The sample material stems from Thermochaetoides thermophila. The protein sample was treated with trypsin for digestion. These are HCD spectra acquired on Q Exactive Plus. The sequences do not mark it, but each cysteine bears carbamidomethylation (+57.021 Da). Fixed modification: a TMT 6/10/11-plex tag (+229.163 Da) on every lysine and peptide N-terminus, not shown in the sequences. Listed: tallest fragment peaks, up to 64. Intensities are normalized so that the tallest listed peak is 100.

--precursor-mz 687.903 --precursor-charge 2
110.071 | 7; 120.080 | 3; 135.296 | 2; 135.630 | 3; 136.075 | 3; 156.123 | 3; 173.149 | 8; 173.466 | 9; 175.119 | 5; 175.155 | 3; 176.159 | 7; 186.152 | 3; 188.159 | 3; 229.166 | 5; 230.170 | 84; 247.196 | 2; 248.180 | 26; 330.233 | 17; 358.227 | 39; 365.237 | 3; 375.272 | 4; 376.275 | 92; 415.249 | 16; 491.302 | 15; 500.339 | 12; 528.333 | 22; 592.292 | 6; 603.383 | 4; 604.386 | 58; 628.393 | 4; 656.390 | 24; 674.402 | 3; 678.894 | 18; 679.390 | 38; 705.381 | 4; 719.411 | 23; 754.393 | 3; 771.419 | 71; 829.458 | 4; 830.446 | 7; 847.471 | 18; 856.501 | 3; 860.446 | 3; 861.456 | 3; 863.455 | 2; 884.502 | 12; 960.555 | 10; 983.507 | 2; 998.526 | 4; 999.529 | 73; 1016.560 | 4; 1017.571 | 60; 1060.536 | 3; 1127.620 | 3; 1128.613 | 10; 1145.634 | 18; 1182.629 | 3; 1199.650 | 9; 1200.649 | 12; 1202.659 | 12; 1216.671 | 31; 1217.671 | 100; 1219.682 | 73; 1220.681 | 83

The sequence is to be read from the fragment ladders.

The precursor sits at m/z 687.903 with charge 2+, so the neutral mass is 1373.791 Da.

Series: y; read from: C-terminus; start: water plus a proton (19.018):
y1 376.275: +357.257 = K(+229.16)
y2 491.302: +115.027 = D
y3 604.386: +113.084 = L/I
y4 719.411: +115.025 = D
y5 847.471: +128.060 = Q
y6 960.555: +113.084 = L/I
y7 1017.571: +57.016 = G
Between the last y ion and the whole peptide (MH+): 357.23 = Q with the terminal +229.16

Beginning at a proton (1.007), read the b ions from the N-terminus:
b1 358.227: +357.220 = Q with the terminal +229.16
b2 415.249: +57.022 = G
b3 528.333: +113.084 = L/I
b4 656.390: +128.057 = Q
b5 771.419: +115.029 = D
b6 884.502: +113.083 = L/I
b7 999.529: +115.027 = D
Whole peptide (MH+, less water) minus the last b ion: 357.26 = K(+229.16)

QGLQDLDK, calculated mass 1373.792 Da, is the peptide that was matched. The mass differences alone cannot distinguish L from I.

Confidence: 0.99
Matched peaks:
ion	m/z
tag ion	230.170
a1	330.233
b1	358.227
y1	376.275
b2	415.249
y2	491.302
a3	500.339
b3	528.333
y3	604.386
a4	628.393
b4	656.390
precursor-H2O²⁺	678.894
precursor-NH3²⁺	679.390
y4	719.411
b5-NH3	754.393
b5	771.419
y5-H2O	829.458
y5-NH3	830.446
y5	847.471
a6	856.501
b6	884.502
y6	960.555
b7	999.529
y7	1017.571